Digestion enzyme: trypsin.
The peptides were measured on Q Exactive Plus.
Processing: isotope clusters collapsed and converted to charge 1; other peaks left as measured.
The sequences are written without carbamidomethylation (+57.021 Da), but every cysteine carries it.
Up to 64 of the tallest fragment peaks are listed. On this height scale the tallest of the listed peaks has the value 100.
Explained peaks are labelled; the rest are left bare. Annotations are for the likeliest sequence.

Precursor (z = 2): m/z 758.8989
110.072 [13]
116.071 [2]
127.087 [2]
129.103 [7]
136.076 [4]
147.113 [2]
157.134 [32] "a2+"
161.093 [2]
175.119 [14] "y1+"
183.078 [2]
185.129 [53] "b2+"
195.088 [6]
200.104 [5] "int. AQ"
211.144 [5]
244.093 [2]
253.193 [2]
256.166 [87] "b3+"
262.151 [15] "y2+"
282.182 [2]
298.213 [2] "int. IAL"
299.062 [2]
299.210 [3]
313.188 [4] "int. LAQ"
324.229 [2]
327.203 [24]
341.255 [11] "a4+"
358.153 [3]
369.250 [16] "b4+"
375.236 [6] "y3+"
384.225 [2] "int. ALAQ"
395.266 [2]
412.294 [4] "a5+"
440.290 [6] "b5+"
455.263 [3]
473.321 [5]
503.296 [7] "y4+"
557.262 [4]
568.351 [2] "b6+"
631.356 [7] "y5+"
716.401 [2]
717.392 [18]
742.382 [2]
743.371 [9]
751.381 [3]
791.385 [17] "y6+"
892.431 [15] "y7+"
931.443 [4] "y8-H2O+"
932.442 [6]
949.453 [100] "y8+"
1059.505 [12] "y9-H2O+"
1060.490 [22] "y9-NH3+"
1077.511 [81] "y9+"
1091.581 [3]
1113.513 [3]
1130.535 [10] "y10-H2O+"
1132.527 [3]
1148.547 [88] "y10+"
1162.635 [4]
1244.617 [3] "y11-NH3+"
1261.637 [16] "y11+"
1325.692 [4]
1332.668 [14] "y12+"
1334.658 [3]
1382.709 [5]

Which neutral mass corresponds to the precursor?
1515.783 Da; that is (m/z − 1.00728) times 2.

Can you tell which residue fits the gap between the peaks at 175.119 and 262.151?
Observed difference: 87.032. Matching residue: serine (S). Residue mass: 87.032.

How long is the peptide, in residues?
A total of 14 residues.

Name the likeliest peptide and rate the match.
- AIALAQGTCQQLSR, 0.99